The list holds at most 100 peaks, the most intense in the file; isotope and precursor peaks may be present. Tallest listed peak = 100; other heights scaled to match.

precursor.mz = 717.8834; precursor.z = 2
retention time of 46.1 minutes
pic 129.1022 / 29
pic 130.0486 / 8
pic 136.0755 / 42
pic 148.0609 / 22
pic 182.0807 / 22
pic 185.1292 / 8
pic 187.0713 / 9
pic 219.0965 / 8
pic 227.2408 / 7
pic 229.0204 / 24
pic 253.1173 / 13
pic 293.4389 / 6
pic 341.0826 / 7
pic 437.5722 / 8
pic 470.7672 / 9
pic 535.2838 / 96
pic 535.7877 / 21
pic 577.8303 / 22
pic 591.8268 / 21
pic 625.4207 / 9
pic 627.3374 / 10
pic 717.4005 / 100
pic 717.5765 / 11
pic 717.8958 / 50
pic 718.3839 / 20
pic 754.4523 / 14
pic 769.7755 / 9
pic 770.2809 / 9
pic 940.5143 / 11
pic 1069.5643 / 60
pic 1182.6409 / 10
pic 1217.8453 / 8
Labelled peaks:
182.0807 → y1
253.1173 → y2
625.4207 → b5
754.4523 → b6
940.5143 → b8
470.7672 → b8^2
1069.5643 → b9
535.2838 → b9^2
1182.6409 → b10
591.8268 → b10^2
627.3374 → b11^2
185.1292 → int IA
187.0713 → int EG
136.0755 → imm. Y
535.7877 → b9^2 iso1
Top candidate: KRQVLEGEEIAY
Posterior probability: 0.99
Modifications: none; Formula: C63H103N17O21; Calculated monoisotopic mass: 1433.7514 Da; Error: +0.6 ppm; Share of listed intensity explained: 50%; Backbone bonds with an ion: 6 of 11; Source protein: Lamin-B2 (LMNB2, Q03252); Species: Homo sapiens; Residues whose order the peaks leave open: K1-L5, G7-E8

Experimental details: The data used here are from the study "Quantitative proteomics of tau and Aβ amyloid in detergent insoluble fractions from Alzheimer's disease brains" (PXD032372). The sample was taken from Homo sapiens. Experimental condition: material: frontal cortex; clinical group: Alzheimer's disease. Enzymatic digestion was performed using Lys-N. The instrument in this experiment was Orbitrap Eclipse; ions were fragmented by HCD.